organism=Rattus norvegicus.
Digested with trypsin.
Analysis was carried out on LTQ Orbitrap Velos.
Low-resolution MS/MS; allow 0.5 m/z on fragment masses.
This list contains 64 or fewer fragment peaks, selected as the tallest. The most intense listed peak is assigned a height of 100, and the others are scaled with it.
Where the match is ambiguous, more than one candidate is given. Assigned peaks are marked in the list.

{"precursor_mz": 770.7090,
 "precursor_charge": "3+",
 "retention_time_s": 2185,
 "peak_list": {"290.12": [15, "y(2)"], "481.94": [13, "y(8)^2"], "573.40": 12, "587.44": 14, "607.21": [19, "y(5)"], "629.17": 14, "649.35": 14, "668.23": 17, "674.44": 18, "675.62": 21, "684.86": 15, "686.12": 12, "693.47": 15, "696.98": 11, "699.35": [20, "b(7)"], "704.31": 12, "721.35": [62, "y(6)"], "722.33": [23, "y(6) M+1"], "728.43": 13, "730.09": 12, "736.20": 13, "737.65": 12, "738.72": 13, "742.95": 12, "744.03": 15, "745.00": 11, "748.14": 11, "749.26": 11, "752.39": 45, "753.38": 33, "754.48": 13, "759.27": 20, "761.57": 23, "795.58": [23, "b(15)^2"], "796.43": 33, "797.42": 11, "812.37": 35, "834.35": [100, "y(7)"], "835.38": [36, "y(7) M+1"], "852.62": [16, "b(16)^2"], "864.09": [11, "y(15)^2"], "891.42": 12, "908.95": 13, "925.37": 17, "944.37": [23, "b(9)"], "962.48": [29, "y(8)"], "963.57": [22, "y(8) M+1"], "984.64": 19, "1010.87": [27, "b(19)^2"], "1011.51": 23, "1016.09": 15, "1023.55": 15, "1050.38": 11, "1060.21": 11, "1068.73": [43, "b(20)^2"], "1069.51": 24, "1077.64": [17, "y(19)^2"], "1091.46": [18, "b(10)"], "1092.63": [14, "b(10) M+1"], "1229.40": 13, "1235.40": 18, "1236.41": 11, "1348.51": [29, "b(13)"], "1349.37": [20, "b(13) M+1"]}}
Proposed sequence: GVEAARDNMFSGLKINSTEDR [near certain, 99%]
Mods: none
Chemical formula: C95H156N30O35S
Theoretical neutral mass: 2309.1070 Da
Mass error: -0.8 ppm
Intensity explained: 45%
Bond coverage: 11 of 20
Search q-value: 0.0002
Protein: Glucose-6-phosphate isomerase (Gpi, Q6P6V0)
Protein positions: 76-96
Organism: Rattus norvegicus